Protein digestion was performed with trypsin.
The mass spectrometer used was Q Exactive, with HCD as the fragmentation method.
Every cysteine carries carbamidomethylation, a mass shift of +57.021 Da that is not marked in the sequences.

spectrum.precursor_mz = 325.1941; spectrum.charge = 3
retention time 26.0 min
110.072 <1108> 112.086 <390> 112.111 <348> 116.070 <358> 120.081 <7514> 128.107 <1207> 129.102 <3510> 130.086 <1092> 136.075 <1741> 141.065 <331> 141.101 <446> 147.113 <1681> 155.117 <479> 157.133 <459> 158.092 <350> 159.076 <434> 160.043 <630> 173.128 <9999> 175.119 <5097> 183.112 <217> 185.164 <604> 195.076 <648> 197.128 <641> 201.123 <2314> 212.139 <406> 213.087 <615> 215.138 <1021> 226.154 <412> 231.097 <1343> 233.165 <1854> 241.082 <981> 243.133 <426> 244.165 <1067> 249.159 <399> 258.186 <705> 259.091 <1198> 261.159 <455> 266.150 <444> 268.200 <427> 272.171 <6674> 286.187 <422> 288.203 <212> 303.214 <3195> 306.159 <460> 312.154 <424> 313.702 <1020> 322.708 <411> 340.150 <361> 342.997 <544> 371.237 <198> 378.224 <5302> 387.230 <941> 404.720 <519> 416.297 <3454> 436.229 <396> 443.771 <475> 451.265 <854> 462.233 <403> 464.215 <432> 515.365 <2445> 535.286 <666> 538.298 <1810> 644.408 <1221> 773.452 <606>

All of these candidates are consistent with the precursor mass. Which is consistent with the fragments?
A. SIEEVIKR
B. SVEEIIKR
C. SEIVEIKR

Answer A: SIEEVIKR. Matched ions (b and y): 11 for A, 4 for B and 6 for C.

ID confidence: 99%
Interpreted peaks: 112.086 R-NH3 immonium, 158.092 y1-NH3, 173.128 a2, 175.119 y1, 183.112 b2-H2O, 201.123 b2, 215.138 int. IE-CO, 231.097 int. EE-CO, 241.082 int. EE-H2O, 243.133 int. IE, 258.186 y4++, 259.091 int. EE, 286.187 y2-NH3, 303.214 y2, 312.154 b3-H2O, 313.702 y5-H2O++, 322.708 y5++, 378.224 y6-H2O++, 387.230 y6++, 416.297 y3, 443.771 y7++, 515.365 y4, 644.408 y5, 773.452 y6